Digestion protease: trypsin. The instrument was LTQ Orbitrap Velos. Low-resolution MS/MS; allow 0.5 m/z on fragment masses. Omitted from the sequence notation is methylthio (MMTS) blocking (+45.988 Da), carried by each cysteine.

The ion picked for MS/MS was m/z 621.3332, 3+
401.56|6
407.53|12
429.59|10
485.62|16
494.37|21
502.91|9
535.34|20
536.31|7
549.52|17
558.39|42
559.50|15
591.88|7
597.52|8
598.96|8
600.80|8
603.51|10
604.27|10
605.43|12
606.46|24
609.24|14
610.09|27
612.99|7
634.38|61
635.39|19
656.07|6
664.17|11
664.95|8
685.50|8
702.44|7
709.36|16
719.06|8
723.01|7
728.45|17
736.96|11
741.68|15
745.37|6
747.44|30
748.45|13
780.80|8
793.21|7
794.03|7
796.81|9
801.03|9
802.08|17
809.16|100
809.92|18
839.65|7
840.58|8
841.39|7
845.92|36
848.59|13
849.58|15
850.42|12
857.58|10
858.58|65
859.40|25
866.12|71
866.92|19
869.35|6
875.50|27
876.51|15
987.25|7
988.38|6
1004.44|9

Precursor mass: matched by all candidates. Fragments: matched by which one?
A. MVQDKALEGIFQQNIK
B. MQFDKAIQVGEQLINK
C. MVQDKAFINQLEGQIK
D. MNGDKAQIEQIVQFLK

Answer: D
b and y ions that find a matching peak: 4 for A, 10 for B, 4 for C and 21 for D.

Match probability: 99%
Peak annotations: y14++ = 809.16, y15++ = 866.12, b15++ = 858.58, y5 = 634.38, b10++ = 558.39, y6 = 747.44, y7 = 875.50, y4 = 535.34, y5 isotope = 635.39, b14++ = 802.08, b13++ = 728.45, b15-H2O++ = 849.58, y7 isotope = 876.51, y6 isotope = 748.45, y8++ = 502.91, y12++ = 723.01, y4 isotope = 536.31, b7 = 745.37